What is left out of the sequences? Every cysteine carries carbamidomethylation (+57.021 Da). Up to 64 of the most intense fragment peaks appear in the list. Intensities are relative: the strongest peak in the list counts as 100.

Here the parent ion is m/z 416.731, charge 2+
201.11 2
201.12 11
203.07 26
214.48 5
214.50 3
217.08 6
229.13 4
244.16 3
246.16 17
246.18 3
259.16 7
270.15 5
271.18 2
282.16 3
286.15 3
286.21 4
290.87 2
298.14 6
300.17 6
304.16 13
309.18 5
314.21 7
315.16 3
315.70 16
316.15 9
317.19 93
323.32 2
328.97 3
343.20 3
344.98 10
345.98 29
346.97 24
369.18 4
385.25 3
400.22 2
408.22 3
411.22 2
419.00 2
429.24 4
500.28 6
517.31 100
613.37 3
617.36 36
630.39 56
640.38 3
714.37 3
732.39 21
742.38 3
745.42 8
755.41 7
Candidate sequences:
  SDLK[+72.0211]AAR | moderate, 75%
Observed mass: 831.447 Da
Fragment ions: 203.07 [b2] | 229.13 [y2-NH3] | 246.16 [y2] | 259.16 [y4++] | 286.21 [int(LK[+72.0211]-CO)] | 298.14 [b3-H2O] | 300.17 [y3-NH3] | 314.21 [int(LK[+72.0211])] | 315.70 [y5++] | 316.15 [b3] | 317.19 [y3] | 343.20 [int(K[+72.0211]AA)] | 385.25 [int(LK[+72.0211]A)] | 408.22 [precursor-NH3++] | 429.24 [int(DLK[+72.0211])] | 500.28 [y4-NH3] | 517.31 [y4] | 613.37 [y5-NH3] | 630.39 [y5] | 745.42 [y6]

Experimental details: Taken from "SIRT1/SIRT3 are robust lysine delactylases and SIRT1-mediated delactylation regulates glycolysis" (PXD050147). Material from Homo sapiens was analysed. Conditions of this sample: strain: HepG2; material: cells; health: hepatoblastoma; genotype: wild type; extract: lysine lactylation peptide enrichment (pan anti-Kla). Enzymatic digestion was performed using trypsin. MS/MS on Q Exactive HF, fragmentation by HCD.